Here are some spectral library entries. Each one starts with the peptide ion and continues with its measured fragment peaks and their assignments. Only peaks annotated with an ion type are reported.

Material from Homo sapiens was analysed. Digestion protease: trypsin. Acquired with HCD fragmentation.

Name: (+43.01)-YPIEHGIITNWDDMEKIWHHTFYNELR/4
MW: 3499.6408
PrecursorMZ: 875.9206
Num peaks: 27
136.0751 64 immonium Y
159.0910 97 immonium W
175.1181 23 y(1)
179.0808 68 a(1)
288.2019 53 y(2)
304.1276 13 b(2)
531.2570 22 y(8)-H2O²⁺
540.2649 26 y(8)²⁺
608.7939 21 y(9)²⁺
694.3479 34 y(5)
701.8334 21 y(10)²⁺
822.4238 25 y(12)²⁺
841.4158 58 y(6)
886.9422 22 y(13)²⁺
942.4637 100 y(7)
952.4584 29 y(14)²⁺
966.5043 19 b(8)
1009.9768 36 y(15)²⁺
1058.4851 16 y(16)-H2O²⁺
1067.4838 53 y(16)²⁺
1079.5217 83 y(8)
1098.8569 18 y(26)³⁺
1160.5272 22 y(17)²⁺
1181.5967 17 b(10)
1216.5828 46 y(9)
1402.6554 56 y(10)
1515.7499 18 y(11)
Confidence: 99%